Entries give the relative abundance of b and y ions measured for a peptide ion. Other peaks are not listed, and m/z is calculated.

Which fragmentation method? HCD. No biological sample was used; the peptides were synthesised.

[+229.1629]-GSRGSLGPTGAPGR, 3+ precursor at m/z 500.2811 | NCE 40
165.100 : 3.0 (y3^2)
175.119 : 60.0 (y1)
229.130 : 1.0 (y5^2)
232.140 : 5.0 (y2)
265.666 : 14.0 (b3^2)
294.177 : 9.0 (b4^2)
328.180 : 17.0 (y7^2)
329.193 : 45.0 (y3)
337.693 : 11.0 (b5^2)
374.224 : 5.0 (b2)
394.235 : 5.0 (b6^2)
400.230 : 15.0 (y4)
422.746 : 24.0 (b7^2)
457.252 : 60.0 (y5)
471.272 : 8.0 (b8^2)
521.796 : 20.0 (b9^2)
530.325 : 3.0 (b3)
550.307 : 100.0 (b10^2)
558.299 : 61.0 (y6)
585.825 : 46.0 (b11^2)
587.346 : 2.0 (b4)
606.826 : 2.0 (y13^2)
634.351 : 4.0 (b12^2)
655.352 : 46.0 (y7)
662.862 : 21.0 (b13^2)
674.378 : 3.0 (b5)
712.374 : 66.0 (y8)
787.462 : 2.0 (b6)
825.458 : 12.0 (y9)
844.484 : 9.0 (b7)
912.490 : 7.0 (y10)
969.511 : 22.0 (y11)
1099.606 : 7.0 (b10)
1170.643 : 5.0 (b11)

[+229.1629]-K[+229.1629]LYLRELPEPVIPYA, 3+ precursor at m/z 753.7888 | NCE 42
253.118 : 78.0 (y2)
294.218 : 4.0 (b1^2)
350.171 : 69.0 (y3)
350.760 : 5.0 (b2^2)
432.291 : 7.0 (b3^2)
463.255 : 4.0 (y4)
488.833 : 6.0 (b4^2)
566.884 : 18.0 (b5^2)
587.428 : 18.0 (b1)
631.405 : 35.0 (b6^2)
687.947 : 31.0 (b7^2)
700.512 : 6.0 (b2)
736.474 : 18.0 (b8^2)
800.995 : 100.0 (b9^2)
849.521 : 61.0 (b10^2)
863.576 : 6.0 (b3)
899.056 : 21.0 (b11^2)
955.598 : 2.0 (b12^2)
976.660 : 5.0 (b4)
1132.761 : 2.0 (b5)
1261.803 : 2.0 (b6)
1374.887 : 3.0 (b7)
1600.983 : 3.0 (b9)

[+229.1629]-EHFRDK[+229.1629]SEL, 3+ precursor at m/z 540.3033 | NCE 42
132.102 : 7.0 (y1)
248.639 : 17.0 (b2^2)
322.174 : 4.0 (b3^2)
359.213 : 72.0 (b1)
400.224 : 10.0 (b4^2)
457.738 : 26.0 (b5^2)
496.272 : 100.0 (b2)
562.319 : 9.0 (y7^2)
630.849 : 33.0 (y8^2)
643.340 : 19.0 (b3)
705.434 : 26.0 (y4)
820.461 : 20.0 (y5)
914.468 : 7.0 (b5)

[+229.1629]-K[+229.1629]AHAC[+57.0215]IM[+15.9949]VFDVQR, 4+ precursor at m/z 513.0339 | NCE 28
175.119 : 9.0 (y1)
289.525 : 2.0 (b4^3)
294.218 : 2.0 (b1^2)
303.178 : 5.0 (y2)
332.674 : 4.0 (y5^2)
342.869 : 29.0 (b5^3)
380.564 : 28.0 (b6^3)
382.208 : 1.0 (y6^2)
398.266 : 9.0 (b3^2)
402.246 : 18.0 (y3)
429.575 : 92.0 (b7^3)
433.784 : 12.0 (b4^2)
455.726 : 2.0 (y7^2)
462.598 : 7.0 (b8^3)
513.800 : 100.0 (b5^2)
517.273 : 43.0 (y4)
549.963 : 3.0 (b10^3)
570.342 : 38.0 (b6^2)
643.859 : 35.0 (b7^2)
664.341 : 49.0 (y5)
693.393 : 12.0 (b8^2)
763.410 : 29.0 (y6)
824.441 : 2.0 (b10^2)
910.445 : 6.0 (y7)

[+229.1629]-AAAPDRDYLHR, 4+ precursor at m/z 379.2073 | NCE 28
156.593 : 5.0 (y2^2)
175.119 : 18.0 (y1)
213.135 : 2.0 (y3^2)
287.156 : 3.0 (y6^3)
294.666 : 4.0 (y4^2)
301.207 : 21.0 (b1)
312.178 : 28.0 (y2)
357.849 : 33.0 (y8^3)
372.244 : 95.0 (b2)
425.262 : 6.0 (y3)
430.230 : 12.0 (y6^2)
443.282 : 26.0 (b3)
463.748 : 31.0 (b7^2)
487.744 : 21.0 (y7^2)
536.270 : 100.0 (y8^2)
545.280 : 23.0 (b8^2)
571.789 : 5.0 (y9^2)
588.325 : 5.0 (y4)
601.822 : 4.0 (b9^2)
607.307 : 3.0 (y10^2)
655.361 : 2.0 (b5)
703.352 : 2.0 (y5)

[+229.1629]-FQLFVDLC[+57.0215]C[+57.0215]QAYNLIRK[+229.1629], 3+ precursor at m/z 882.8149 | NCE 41
376.276 : 46.4 (y1)
377.239 : 60.7 (b1)
379.776 : 1.8 (y4^2)
505.297 : 100.0 (b2)
532.377 : 7.1 (y2)
553.848 : 1.8 (y7^2)
618.381 : 67.9 (b3)
645.461 : 3.6 (y3)
697.892 : 3.6 (y9^2)
758.545 : 5.4 (y4)
765.450 : 53.6 (b4)
777.908 : 1.8 (y10^2)
834.450 : 7.1 (y11^2)
864.518 : 19.6 (b5)
872.588 : 8.9 (y5)
891.963 : 3.6 (y12^2)
941.497 : 1.8 (y13^2)
979.545 : 75.0 (b6)
1015.032 : 1.8 (y14^2)
1035.651 : 10.7 (y6)
1092.629 : 12.5 (b7)
1106.688 : 14.3 (y7)
1234.747 : 7.1 (y8)
1252.660 : 5.4 (b8)
1394.778 : 10.7 (y9)
1554.808 : 8.9 (y10)
1667.892 : 5.4 (y11)
1782.919 : 7.1 (y12)

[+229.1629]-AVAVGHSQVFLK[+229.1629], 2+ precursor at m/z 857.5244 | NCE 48
301.207 : 100.0 (b1)
376.276 : 30.0 (y1)
382.734 : 5.0 (b6^2)
400.276 : 91.0 (b2)
426.250 : 7.0 (b7^2)
471.313 : 86.0 (b3)
489.360 : 13.0 (y2)
570.381 : 27.0 (b4)
627.403 : 39.0 (b5)
636.428 : 10.0 (y3)
735.497 : 5.0 (y4)
764.462 : 7.0 (b6)
851.494 : 4.0 (b7)
863.555 : 1.0 (y5)
950.587 : 2.0 (y6)
979.552 : 3.0 (b8)

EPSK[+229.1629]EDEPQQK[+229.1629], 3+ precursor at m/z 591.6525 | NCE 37
316.700 : 10.0 (y3^2)
336.200 : 18.0 (b4^2)
365.226 : 60.0 (y4^2)
376.276 : 78.0 (y1)
504.334 : 100.0 (y2)
632.393 : 42.0 (y3)
671.393 : 23.0 (b4)
729.446 : 97.0 (y4)
773.927 : 13.0 (y9^2)
915.462 : 27.0 (b6)
973.515 : 9.0 (y6)
1044.505 : 14.0 (b7)

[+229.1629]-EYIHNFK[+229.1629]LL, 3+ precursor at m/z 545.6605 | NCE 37
132.102 : 1.0 (y1)
245.186 : 2.0 (y2)
359.213 : 16.0 (b1)
386.713 : 45.0 (b4^2)
443.735 : 49.0 (b5^2)
500.811 : 6.0 (y6^2)
517.269 : 8.0 (b6^2)
522.276 : 66.0 (b2)
602.444 : 24.0 (y3)
635.360 : 100.0 (b3)
695.898 : 2.0 (b7^2)
749.512 : 22.0 (y4)
772.419 : 10.0 (b4)
863.555 : 26.0 (y5)
886.462 : 2.0 (b5)
1000.614 : 3.0 (y6)
1033.530 : 2.0 (b6)

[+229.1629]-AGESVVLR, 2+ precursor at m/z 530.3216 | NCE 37
175.119 : 100.0 (y1)
288.203 : 7.1 (y2)
301.207 : 13.3 (b1)
358.229 : 4.1 (b2)
387.271 : 5.1 (y3)
486.340 : 3.1 (y4)
487.271 : 21.4 (b3)
573.372 : 24.5 (y5)
574.303 : 43.9 (b4)
673.372 : 97.9 (b5)
702.414 : 4.1 (y6)
759.436 : 22.4 (y7)
772.440 : 82.7 (b6)
885.524 : 27.5 (b7)

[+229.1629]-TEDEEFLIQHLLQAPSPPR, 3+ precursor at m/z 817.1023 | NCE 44
175.119 : 10.0 (y1)
272.172 : 4.0 (y2)
331.218 : 6.0 (b1)
369.224 : 17.0 (y3)
456.257 : 3.0 (y4)
460.260 : 11.0 (b2)
553.309 : 18.0 (y5)
575.287 : 40.0 (b3)
624.346 : 11.0 (y6)
704.330 : 36.0 (b4)
736.367 : 2.0 (b10^2)
752.405 : 13.0 (y7)
833.373 : 100.0 (b5)
865.489 : 26.0 (y8)
978.573 : 20.0 (y9)
980.441 : 76.0 (b6)
1093.525 : 37.0 (b7)
1115.632 : 12.0 (y10)
1206.609 : 9.0 (b8)
1243.691 : 5.0 (y11)
1334.668 : 7.0 (b9)
1356.775 : 2.0 (y12)

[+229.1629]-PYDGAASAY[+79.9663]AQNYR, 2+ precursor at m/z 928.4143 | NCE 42
175.119 : 74.0 (y1)
327.223 : 6.0 (b1)
338.182 : 31.0 (y2)
452.225 : 19.0 (y3)
490.286 : 21.0 (b2)
580.284 : 13.0 (y4)
605.313 : 100.0 (b3)
651.321 : 12.0 (y5)
662.335 : 27.0 (b4)
733.372 : 40.0 (b5)
804.409 : 33.0 (b6)
891.441 : 32.0 (b7)
962.478 : 20.0 (b8)
965.388 : 6.0 (y7)
1052.420 : 9.0 (y8)
1123.457 : 6.0 (y9)
1205.508 : 10.0 (b9)
1251.515 : 36.0 (y11)

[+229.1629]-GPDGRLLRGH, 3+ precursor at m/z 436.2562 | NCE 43
156.077 : 100.0 (y1)
213.098 : 14.0 (y2)
287.192 : 46.0 (b1)
356.701 : 13.0 (b5^2)
369.199 : 4.0 (y3)
384.244 : 4.0 (b2)
404.749 : 15.0 (y7^2)
413.243 : 4.0 (b6^2)
462.262 : 4.0 (y8^2)
469.785 : 5.0 (b7^2)
482.283 : 10.0 (y4)
499.271 : 59.0 (b3)
556.293 : 10.0 (b4)
595.367 : 14.0 (y5)